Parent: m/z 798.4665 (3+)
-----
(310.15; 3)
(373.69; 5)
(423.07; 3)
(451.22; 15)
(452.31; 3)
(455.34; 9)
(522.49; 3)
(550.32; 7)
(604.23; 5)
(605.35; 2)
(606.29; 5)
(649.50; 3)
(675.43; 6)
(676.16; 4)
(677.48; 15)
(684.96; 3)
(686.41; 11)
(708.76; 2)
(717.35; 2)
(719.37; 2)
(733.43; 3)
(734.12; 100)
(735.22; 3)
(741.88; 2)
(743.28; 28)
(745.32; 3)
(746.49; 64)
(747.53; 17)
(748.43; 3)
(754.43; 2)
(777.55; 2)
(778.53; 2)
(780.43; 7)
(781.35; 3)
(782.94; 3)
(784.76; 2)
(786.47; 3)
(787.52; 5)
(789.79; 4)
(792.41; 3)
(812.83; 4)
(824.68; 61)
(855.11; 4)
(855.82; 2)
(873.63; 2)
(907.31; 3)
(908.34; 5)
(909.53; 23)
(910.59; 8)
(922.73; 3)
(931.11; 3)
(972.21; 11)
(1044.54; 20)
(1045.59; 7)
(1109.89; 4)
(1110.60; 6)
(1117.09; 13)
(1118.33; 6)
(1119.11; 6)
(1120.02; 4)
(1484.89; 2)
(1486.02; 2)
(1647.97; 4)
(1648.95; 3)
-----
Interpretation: (tmtpro)-DSVPEVLPETLYPVVK(tmtpro) [confident]
Molecular formula: C99[13C]14H183N19[15N]4O32
Precursor error: +1.1 ppm
Intensity explained: 74%
Neutral mass: 2392.378 Da
Stretches of unproven order: D1-V3, P4-L7, P8-T10
Fragment matches: b11-H2O++ at 734.12, y4 at 746.49, b12++ at 824.68, b11++ at 743.28, y5 at 909.53, b7 at 1044.54, y4 M+1 at 747.53, b10-H2O++ at 677.48, y1 at 451.22, b15++ at 972.21, b10++ at 686.41, y5++ at 455.34, y5 M+1 at 910.59, y2 at 550.32, b7 M+1 at 1045.59, y4++ at 373.69, b3 at 606.29, b12 at 1647.97, y3 at 649.50, y1 M+1 at 452.31, b12 M+1 at 1648.95, b11 at 1484.89, b11 M+1 at 1486.02

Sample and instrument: Source organism: Mus musculus. Conditions of this sample: strain: E14 embryonic stem cells, DPY30-mAID; material: cells; extract: immunoprecipitate; mixed conditions: vehicle (DMSO) 0 h and auxin 8 h; anti-RNA polymerase II and IgG control pull-downs. For digestion, trypsin was used. Tandem mass spectra were obtained on Orbitrap Fusion Lumos by means of CID fragmentation. Fragment masses are of low resolution, good to about 0.5 m/z.